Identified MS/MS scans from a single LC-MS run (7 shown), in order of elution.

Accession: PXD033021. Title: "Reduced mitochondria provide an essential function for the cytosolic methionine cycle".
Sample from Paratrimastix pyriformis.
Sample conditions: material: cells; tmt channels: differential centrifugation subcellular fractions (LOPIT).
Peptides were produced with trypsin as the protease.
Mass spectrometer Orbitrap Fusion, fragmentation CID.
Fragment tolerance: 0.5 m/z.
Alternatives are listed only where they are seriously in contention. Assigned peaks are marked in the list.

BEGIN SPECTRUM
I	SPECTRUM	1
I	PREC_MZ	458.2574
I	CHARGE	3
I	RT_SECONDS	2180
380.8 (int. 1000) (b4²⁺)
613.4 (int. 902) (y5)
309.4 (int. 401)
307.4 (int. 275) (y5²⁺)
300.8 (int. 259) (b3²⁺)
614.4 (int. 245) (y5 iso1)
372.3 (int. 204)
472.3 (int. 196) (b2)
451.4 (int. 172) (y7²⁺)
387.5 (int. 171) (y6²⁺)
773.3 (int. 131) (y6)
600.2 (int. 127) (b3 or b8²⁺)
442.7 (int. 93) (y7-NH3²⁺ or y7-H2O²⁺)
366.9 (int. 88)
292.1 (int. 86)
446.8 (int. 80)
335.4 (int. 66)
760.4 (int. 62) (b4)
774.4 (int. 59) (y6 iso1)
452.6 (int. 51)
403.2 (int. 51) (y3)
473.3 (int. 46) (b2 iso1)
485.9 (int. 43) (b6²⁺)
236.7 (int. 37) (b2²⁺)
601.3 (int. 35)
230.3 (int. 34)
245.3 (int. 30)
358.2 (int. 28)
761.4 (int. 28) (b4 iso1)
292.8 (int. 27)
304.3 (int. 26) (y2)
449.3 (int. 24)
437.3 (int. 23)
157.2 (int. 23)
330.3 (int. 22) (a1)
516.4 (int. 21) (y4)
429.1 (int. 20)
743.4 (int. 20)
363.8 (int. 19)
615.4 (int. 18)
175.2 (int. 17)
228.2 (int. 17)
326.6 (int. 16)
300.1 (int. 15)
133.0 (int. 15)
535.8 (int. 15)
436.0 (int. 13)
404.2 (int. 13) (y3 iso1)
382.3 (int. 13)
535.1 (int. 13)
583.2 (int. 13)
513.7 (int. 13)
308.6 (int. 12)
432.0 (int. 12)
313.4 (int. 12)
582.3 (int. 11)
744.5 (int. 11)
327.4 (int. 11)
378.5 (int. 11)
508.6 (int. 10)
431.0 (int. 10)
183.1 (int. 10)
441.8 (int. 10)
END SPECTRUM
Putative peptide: K[TMT6plex]NQC[Carbamidomethyl]PIVER
Probability correct: 0.95
Formula: C55[13C]4H102N17[15N]O17S; Bond coverage: 6 of 8

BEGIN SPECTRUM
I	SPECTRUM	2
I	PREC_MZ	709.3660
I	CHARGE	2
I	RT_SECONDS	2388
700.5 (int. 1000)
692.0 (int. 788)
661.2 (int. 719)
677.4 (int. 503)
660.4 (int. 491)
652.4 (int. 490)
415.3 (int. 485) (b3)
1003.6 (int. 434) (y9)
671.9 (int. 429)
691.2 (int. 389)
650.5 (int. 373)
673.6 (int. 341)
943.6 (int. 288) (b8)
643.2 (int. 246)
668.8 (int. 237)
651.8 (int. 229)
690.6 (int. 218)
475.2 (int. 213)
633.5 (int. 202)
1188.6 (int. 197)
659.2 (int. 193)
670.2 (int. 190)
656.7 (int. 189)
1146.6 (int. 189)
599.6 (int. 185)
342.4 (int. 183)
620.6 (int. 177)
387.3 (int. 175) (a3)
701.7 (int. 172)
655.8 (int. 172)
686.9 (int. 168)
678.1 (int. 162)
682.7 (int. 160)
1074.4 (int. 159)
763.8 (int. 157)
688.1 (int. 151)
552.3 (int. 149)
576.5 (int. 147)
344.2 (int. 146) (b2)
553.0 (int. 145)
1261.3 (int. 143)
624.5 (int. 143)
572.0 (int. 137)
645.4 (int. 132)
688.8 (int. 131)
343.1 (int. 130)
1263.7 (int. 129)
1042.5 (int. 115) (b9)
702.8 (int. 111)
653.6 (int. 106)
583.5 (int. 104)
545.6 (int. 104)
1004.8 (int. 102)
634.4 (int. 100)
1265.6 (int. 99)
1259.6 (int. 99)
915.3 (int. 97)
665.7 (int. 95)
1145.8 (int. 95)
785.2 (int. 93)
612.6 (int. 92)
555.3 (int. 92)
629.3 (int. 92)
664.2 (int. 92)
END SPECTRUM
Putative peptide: [TMT6plex]-GGAPSTNQ[Deamidated]VSNR
Probability correct: 0.90
Competing matches: [TMT6plex]-GGAPSTN[Deamidated]QVSNR (0.05)
Formula: C54[13C]4H97N18[15N]O22; Bond coverage: 4 of 11

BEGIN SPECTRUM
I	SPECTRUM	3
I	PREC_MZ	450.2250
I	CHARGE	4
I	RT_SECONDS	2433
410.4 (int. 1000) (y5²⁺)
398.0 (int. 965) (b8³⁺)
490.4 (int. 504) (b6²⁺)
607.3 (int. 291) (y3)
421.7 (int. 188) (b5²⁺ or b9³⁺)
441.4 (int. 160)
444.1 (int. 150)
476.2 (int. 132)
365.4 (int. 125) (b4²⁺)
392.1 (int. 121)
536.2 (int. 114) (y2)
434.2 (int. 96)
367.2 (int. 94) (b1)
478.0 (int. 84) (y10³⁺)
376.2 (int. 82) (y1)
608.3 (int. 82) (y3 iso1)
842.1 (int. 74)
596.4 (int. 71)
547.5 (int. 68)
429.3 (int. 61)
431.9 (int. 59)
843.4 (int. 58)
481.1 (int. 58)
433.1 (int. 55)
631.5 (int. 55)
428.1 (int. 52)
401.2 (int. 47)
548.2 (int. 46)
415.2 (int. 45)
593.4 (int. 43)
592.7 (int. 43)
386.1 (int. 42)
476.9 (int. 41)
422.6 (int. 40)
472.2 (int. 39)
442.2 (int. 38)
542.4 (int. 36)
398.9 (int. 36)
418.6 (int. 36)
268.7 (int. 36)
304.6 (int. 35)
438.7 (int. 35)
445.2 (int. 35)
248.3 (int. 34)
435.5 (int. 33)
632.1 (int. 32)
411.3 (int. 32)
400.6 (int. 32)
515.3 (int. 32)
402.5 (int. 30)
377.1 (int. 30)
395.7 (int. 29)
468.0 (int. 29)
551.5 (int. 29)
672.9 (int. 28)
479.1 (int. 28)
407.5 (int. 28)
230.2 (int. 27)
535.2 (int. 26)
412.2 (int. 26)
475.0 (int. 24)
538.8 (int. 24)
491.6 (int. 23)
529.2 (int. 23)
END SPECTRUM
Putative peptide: [TMT6plex]-HSC[Carbamidomethyl]DLHPN[Deamidated]AC[Carbamidomethyl]K[TMT6plex]
Probability correct: 0.98
Formula: C69[13C]8H122N20[15N]2O23S2; Bond coverage: 6 of 10

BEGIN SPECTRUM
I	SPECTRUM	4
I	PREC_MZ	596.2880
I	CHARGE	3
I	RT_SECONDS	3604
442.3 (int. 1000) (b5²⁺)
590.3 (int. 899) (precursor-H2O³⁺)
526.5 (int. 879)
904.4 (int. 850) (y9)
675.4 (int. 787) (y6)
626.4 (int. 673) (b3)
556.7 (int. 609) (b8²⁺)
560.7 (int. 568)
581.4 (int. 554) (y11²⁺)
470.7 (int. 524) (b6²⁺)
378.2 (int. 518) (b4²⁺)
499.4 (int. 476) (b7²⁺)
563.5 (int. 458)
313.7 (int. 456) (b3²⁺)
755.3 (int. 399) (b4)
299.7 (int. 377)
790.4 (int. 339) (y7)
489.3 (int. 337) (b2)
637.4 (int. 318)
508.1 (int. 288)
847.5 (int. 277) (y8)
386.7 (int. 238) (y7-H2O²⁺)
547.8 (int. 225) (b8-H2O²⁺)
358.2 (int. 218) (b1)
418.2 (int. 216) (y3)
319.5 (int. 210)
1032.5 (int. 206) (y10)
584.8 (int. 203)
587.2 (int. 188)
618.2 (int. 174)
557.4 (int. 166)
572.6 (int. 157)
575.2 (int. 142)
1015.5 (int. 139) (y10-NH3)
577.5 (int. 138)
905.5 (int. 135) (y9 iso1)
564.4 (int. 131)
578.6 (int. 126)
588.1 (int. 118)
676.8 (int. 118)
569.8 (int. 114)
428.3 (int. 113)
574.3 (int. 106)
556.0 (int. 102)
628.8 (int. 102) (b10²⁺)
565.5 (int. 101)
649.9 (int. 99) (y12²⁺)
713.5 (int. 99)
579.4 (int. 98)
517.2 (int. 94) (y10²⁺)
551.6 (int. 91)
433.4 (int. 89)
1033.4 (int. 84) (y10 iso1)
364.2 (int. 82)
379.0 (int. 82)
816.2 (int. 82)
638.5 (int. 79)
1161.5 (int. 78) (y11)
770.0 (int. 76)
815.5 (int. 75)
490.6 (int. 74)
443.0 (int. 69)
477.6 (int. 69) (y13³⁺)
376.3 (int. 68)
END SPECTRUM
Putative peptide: [TMT6plex]-QMHEQGGN[Deamidated]GSIGWR
Probability correct: 0.99
Formula: C72[13C]4H116N23[15N]O24S; Bond coverage: 10 of 13

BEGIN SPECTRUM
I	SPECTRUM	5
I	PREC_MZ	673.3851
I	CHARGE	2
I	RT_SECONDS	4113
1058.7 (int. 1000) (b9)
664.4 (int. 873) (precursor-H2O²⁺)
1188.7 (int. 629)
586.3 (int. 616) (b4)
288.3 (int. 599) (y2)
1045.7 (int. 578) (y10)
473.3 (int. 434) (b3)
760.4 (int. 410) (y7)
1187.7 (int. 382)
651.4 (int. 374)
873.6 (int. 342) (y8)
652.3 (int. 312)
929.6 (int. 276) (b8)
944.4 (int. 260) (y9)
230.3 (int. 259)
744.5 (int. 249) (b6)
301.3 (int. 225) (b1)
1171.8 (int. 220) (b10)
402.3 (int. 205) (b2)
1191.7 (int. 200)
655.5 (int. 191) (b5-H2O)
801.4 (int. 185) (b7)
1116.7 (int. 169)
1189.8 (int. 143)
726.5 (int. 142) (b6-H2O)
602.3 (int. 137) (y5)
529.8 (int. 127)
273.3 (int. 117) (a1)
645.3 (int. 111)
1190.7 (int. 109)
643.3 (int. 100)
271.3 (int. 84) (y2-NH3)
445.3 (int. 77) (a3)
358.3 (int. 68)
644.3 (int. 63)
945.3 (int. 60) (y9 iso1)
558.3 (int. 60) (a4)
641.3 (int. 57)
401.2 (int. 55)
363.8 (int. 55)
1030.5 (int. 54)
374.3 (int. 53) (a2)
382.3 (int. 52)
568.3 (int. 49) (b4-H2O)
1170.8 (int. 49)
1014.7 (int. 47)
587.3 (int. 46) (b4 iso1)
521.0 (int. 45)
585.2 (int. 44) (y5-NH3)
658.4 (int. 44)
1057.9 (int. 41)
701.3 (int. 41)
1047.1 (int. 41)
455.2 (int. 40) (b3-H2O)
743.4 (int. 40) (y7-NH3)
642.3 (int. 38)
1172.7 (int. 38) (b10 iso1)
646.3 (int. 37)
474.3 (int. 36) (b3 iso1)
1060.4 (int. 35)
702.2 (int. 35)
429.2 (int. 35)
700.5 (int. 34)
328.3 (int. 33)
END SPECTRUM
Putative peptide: [TMT6plex]-ATALSAGQQ[Deamidated]LR
Probability correct: 0.98
Formula: C54[13C]4H101N16[15N]O19; Bond coverage: 9 of 10

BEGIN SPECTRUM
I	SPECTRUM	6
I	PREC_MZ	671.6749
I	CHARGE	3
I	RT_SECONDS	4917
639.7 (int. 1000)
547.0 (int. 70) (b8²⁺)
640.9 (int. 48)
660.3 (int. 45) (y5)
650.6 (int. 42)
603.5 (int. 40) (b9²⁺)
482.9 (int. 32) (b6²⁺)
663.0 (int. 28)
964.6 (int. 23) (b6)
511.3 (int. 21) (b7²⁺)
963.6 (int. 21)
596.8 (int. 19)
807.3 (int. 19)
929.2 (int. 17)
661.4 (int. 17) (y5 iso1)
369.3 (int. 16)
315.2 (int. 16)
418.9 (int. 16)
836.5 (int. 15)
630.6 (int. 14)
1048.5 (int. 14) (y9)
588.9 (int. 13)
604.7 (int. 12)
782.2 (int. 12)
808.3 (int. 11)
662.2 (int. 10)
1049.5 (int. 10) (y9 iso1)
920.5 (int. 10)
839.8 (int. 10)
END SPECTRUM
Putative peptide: [TMT6plex]-HPC[Carbamidomethyl]LVQGAIM[Oxidation]PLDC[Carbamidomethyl]R as its M+1 isotope
Probability correct: 0.99
Formula: C82[13C]4H143N24[15N]O24S3; Bond coverage: 5 of 14

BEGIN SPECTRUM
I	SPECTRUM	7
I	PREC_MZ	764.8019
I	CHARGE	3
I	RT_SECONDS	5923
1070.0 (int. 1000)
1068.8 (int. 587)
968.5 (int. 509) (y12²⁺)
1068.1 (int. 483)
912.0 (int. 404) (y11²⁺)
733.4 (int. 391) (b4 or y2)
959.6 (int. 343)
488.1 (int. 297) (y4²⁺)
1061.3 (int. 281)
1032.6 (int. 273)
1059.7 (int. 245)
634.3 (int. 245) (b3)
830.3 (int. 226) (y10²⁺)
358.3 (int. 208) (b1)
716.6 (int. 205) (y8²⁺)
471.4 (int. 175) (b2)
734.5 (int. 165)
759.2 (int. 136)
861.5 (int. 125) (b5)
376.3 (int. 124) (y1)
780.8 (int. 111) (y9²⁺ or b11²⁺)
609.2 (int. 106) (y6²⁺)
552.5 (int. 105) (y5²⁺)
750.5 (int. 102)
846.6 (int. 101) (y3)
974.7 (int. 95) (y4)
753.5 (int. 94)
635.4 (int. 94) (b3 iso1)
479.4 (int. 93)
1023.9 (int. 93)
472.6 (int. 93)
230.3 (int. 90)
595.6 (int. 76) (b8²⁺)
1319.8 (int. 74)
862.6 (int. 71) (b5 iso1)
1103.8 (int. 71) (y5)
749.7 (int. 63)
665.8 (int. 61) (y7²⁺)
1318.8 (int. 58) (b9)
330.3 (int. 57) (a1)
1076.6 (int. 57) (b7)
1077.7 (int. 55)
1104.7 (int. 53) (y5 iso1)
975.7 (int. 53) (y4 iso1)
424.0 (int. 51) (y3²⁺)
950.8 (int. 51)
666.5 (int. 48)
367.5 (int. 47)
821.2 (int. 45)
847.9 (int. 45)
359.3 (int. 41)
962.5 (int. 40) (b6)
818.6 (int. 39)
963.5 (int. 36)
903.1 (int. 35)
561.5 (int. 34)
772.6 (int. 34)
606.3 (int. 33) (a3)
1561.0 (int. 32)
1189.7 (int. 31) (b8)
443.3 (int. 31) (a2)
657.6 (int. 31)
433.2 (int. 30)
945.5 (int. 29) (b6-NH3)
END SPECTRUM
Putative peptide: [TMT6plex]-QLYVQTNLEQIK[TMT6plex]K[TMT6plex]
Probability correct: 0.99
Formula: C96[13C]12H181N22[15N]3O28; Bond coverage: 10 of 12